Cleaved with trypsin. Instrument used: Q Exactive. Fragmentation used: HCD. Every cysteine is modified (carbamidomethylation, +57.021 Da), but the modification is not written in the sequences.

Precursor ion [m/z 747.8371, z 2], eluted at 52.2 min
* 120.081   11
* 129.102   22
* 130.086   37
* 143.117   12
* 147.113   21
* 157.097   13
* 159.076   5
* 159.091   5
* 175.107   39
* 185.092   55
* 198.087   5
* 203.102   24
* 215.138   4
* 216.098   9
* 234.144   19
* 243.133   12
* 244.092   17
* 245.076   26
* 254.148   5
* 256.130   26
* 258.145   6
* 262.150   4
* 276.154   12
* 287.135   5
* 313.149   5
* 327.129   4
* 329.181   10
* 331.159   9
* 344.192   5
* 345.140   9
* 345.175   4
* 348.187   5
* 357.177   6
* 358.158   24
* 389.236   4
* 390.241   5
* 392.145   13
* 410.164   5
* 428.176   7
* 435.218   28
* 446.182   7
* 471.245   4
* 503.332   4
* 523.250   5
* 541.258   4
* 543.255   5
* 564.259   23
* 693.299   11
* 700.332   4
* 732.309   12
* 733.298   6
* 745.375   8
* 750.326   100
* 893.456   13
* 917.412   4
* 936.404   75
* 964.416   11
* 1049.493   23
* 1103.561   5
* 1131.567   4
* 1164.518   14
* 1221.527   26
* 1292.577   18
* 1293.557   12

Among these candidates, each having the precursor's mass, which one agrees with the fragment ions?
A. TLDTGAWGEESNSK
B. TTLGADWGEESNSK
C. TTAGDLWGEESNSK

C, i.e. TTAGDLWGEESNSK.

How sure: 99%
Ion assignments:
* 129.102 = y1-H2O
* 130.086 = y1-NH3
* 147.113 = y1
* 159.091 = imm W
* 175.107 = a2
* 185.092 = b2-H2O
* 203.102 = b2
* 234.144 = y2
* 244.092 = int. AGD
* 256.130 = b3-H2O
* 313.149 = b4-H2O
* 331.159 = b4
* 345.140 = int. TAGD
* 348.187 = y3
* 357.177 = int. AGDL
* 428.176 = b5-H2O
* 435.218 = y4
* 446.182 = b5
* 541.258 = b6-H2O
* 564.259 = y5
* 693.299 = y6
* 732.309 = y7-H2O
* 733.298 = y7-NH3
* 750.326 = y7
* 936.404 = y8
* 1049.493 = y9
* 1164.518 = y10
* 1221.527 = y11
* 1292.577 = y12